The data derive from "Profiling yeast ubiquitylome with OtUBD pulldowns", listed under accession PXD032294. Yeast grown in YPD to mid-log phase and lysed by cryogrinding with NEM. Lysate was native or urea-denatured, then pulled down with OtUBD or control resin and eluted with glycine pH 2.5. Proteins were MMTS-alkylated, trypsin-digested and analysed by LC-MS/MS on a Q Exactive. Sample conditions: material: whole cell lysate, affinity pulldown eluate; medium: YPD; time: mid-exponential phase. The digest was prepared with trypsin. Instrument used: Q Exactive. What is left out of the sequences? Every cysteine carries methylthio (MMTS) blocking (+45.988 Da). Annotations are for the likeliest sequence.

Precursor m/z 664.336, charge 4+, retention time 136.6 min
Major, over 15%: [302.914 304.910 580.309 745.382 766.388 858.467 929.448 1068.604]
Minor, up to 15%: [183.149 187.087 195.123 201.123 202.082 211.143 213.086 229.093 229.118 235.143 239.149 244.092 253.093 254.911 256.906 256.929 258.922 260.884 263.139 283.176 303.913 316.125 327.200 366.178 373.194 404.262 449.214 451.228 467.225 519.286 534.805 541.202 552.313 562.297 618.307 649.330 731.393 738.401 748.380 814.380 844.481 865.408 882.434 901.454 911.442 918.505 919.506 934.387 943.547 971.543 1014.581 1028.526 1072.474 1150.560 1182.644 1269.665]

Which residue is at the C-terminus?
Arginine [R].

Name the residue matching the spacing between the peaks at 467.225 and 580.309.
Measured gap 113.084 versus residue mass 113.084: a match to leucine or isoleucine (L/I).

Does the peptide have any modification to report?
Modifications to report: none.

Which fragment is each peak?
404.262  y3
519.286  y4
745.382  y6
373.194  y6^2+
858.467  y7
971.543  y8
1068.604  y9
534.805  y9^2+
1182.644  y10
1269.665  y11
253.093  b2
366.178  b3
467.225  b4
580.309  b5
766.388  b6
929.448  b7
1028.526  b8
449.214  b4-H2O
562.297  b5-H2O
748.380  b6-H2O
911.442  b7-H2O
552.313  a5
901.454  a7
183.149  PL-CO internal
201.123  DL-CO internal
202.082  NS internal
211.143  PL internal
229.093  NN internal
229.118  DL internal
235.143  YV-CO internal
244.092  EN internal
263.139  YV internal
316.125  NNS internal

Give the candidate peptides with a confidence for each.
HDLTLWYVENNSNPLLPEDTKR
Assignment confidence: 99%
Next best: none found